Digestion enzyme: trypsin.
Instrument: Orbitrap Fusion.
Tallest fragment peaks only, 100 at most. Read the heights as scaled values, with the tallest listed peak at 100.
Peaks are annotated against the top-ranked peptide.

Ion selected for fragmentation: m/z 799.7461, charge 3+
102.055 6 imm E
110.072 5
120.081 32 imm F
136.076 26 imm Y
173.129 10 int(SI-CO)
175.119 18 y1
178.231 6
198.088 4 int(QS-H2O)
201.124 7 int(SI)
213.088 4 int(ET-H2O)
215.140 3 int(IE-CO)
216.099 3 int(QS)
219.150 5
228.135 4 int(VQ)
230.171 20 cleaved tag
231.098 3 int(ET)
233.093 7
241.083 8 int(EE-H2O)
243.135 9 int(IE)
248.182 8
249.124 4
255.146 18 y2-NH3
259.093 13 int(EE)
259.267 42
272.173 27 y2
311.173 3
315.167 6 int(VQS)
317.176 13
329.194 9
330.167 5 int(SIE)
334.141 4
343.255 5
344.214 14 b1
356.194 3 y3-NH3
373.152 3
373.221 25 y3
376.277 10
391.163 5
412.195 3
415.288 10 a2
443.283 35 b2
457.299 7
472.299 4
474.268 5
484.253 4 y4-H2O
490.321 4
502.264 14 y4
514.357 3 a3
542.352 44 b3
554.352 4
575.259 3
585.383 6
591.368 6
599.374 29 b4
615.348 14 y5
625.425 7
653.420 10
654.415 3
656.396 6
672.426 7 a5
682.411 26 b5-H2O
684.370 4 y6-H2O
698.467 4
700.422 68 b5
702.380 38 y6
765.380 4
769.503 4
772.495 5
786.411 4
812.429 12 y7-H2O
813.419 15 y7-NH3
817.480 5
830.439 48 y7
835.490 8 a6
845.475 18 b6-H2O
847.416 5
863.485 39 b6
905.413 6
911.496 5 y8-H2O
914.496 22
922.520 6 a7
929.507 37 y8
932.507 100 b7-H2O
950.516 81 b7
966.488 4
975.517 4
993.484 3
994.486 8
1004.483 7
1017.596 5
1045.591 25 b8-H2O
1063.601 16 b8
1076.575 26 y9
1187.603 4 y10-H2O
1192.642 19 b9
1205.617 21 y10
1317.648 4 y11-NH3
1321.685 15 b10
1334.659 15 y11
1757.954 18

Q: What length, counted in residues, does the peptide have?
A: It has 19 residues.

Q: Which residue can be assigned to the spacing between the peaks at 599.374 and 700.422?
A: The gap comes to 101.048. The residue that fits is threonine (T), residue mass 101.048.

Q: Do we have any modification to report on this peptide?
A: Yes; a TMT 6/10/11-plex tag on the N-terminus.

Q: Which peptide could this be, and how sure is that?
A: [TMT6plex]-NVVGTYSIEEFVQSLETPR [0.90]

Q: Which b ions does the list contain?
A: b1, b2, b3, b4, b5, b6, b7, b8, b9 and b10.

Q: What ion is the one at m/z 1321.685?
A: m/z 1321.685 represents b10, namely the first 10 residues (NVVGTYSIEE), charge 1+.